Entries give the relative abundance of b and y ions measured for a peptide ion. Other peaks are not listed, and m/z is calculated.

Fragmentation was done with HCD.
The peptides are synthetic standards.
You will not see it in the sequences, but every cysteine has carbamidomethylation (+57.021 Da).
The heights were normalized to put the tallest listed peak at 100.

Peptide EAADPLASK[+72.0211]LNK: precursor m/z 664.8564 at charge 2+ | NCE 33
ion at 147.113, 16.3 y1; ion at 201.087, 23.0 b2; ion at 261.156, 11.6 y2; ion at 272.124, 4.5 b3; ion at 374.240, 8.0 y3; ion at 387.151, 27.9 b4;
ion at 423.258, 0.9 y7 2+; ion at 471.785, 33.5 y8 2+; ion at 484.204, 1.0 b5; ion at 529.298, 1.2 y9 2+; ion at 574.356, 8.6 y4; ion at 597.288, 0.9 b6;
ion at 661.388, 29.3 y5; ion at 668.325, 1.7 b7; ion at 732.425, 47.3 y6; ion at 845.509, 18.1 y7; ion at 942.562, 100.0 y8; ion at 1057.589, 15.1 y9;
ion at 1068.557, 1.1 b10; ion at 1128.626, 14.3 y10; ion at 1199.663, 0.8 y11

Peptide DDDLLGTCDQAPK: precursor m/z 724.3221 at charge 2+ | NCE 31
ion at 147.113, 15.4 y1; ion at 231.061, 20.7 b2; ion at 244.166, 29.1 y2; ion at 315.203, 9.8 y3; ion at 346.088, 100.0 b3; ion at 443.261, 5.7 y4;
ion at 459.172, 29.0 b4; ion at 558.288, 6.4 y5; ion at 572.256, 5.8 b5; ion at 629.278, 1.5 b6; ion at 718.319, 8.0 y6; ion at 730.325, 2.8 b7;
ion at 819.367, 18.7 y7; ion at 876.388, 76.1 y8; ion at 989.472, 24.1 y9; ion at 1102.556, 2.8 y10; ion at 1204.479, 0.6 b11

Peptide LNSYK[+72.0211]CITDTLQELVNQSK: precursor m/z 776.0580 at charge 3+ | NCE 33
ion at 147.113, 42.8 y1; ion at 228.134, 49.1 b2; ion at 234.145, 30.8 y2; ion at 315.166, 28.5 b3; ion at 362.203, 19.7 y3; ion at 476.246, 100.0 y4;
ion at 575.315, 80.0 y5; ion at 678.346, 20.6 b5; ion at 688.399, 65.4 y6; ion at 817.441, 85.0 y7; ion at 945.500, 70.1 y8; ion at 951.460, 8.0 b7;
ion at 1050.020, 8.3 y17 2+; ion at 1058.584, 15.3 y9; ion at 1274.659, 13.1 y11; ion at 1375.706, 15.7 y12

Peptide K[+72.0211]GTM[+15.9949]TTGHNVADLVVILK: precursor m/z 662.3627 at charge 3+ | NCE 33
ion at 147.113, 81.4 y1; ion at 187.144, 100.0 y3 2+; ion at 258.145, 26.0 b2; ion at 260.197, 39.0 y2; ion at 359.193, 14.3 b3; ion at 373.281, 14.7 y3;
ion at 472.349, 14.7 y4; ion at 508.727, 16.6 b9 2+; ion at 558.261, 9.5 b10 2+; ion at 651.293, 21.8 b12 2+; ion at 707.835, 15.9 b13 2+

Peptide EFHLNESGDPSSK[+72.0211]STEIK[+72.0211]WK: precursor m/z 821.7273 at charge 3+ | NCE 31
ion at 147.113, 40.7 y1; ion at 277.118, 2.9 b2; ion at 321.156, 0.9 b5 2+; ion at 333.192, 62.7 y2; ion at 414.177, 48.7 b3; ion at 438.745, 0.3 y6 2+;
ion at 457.704, 1.8 b8 2+; ion at 482.261, 3.5 y7 2+; ion at 515.217, 6.2 b9 2+; ion at 527.261, 24.8 b4; ion at 533.308, 66.3 y3; ion at 563.744, 3.1 b10 2+;
ion at 582.319, 9.1 y8 2+; ion at 607.260, 5.8 b11 2+; ion at 625.835, 5.0 y9 2+; ion at 641.304, 15.6 b5; ion at 646.392, 42.9 y4; ion at 650.776, 2.6 b12 2+;
ion at 669.351, 1.8 y10 2+; ion at 717.877, 34.6 y11 2+; ion at 750.834, 4.0 b13 2+; ion at 770.347, 28.7 b6; ion at 775.435, 27.1 y5; ion at 803.902, 0.6 y13 2+;
ion at 844.874, 1.6 b15 2+; ion at 857.379, 6.3 b7; ion at 876.483, 44.4 y6; ion at 909.395, 2.5 b16 2+; ion at 914.400, 6.5 b8; ion at 963.515, 95.1 y7;
ion at 965.937, 1.2 b17 2+; ion at 1029.427, 100.0 b9; ion at 1065.995, 1.5 b18 2+; ion at 1094.032, 2.0 y18 2+; ion at 1126.480, 3.4 b10; ion at 1159.035, 0.6 b19 2+;
ion at 1163.631, 17.1 y8; ion at 1167.566, 0.9 y19 2+; ion at 1213.512, 8.9 b11; ion at 1250.663, 19.3 y9; ion at 1300.544, 13.6 b12; ion at 1337.695, 9.3 y10;
ion at 1434.747, 5.1 y11; ion at 1500.660, 2.3 b13; ion at 1587.692, 1.5 b14; ion at 1936.913, 0.8 y16

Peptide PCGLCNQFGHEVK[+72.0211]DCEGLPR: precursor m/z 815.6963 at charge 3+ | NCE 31
ion at 175.119, 43.3 y1; ion at 272.172, 72.3 y2; ion at 315.112, 100.0 b3; ion at 385.256, 5.5 y3; ion at 428.196, 3.1 b4; ion at 571.320, 14.4 y5;
ion at 586.242, 1.2 b10 2+; ion at 702.270, 20.3 b6; ion at 734.846, 25.9 y12 2+; ion at 846.377, 1.1 y7; ion at 857.869, 3.2 b14 2+; ion at 1087.459, 4.1 b18 2+;
ion at 1135.985, 0.8 b19 2+; ion at 1274.604, 0.2 y10; ion at 1399.588, 8.2 b12; ion at 1468.685, 9.4 y12; ion at 1714.731, 0.4 b14